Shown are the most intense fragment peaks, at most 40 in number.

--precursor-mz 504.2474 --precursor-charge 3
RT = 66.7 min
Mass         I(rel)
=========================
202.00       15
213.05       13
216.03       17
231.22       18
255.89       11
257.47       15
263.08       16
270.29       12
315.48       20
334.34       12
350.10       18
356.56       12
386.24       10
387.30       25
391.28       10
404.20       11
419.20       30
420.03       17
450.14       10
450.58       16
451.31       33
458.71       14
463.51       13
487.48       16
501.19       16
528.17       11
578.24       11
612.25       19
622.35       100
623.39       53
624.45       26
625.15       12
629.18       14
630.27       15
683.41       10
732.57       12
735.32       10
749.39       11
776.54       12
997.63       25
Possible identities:
1. SNLAQDFLGDFGAR (very high)
Modified residues: none
Calculated monoisotopic mass: 1509.7212 Da
Error: -0.6 ppm
Intensity explained: 35%
Bond coverage: 6 of 13
Residues the ladder does not order: S1-N2, L3-A4, D6-F7, G9-D10, F11-R14
Ions assigned: 622.35 y6 | 623.39 y6 isotope | 997.63 y9 | 315.48 b6²⁺ or b3 | 450.58 y4 | 202.00 b2 | 776.54 b7 | 735.32 y7 | 386.24 b4

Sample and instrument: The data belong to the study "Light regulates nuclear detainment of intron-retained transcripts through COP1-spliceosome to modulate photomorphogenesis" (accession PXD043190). The origin of the sample is Arabidopsis thaliana. The peptides come from proteins digested with trypsin. Spectra from Orbitrap Fusion, fragmentation method HCD. Fragment masses are of low resolution, good to about 0.5 m/z.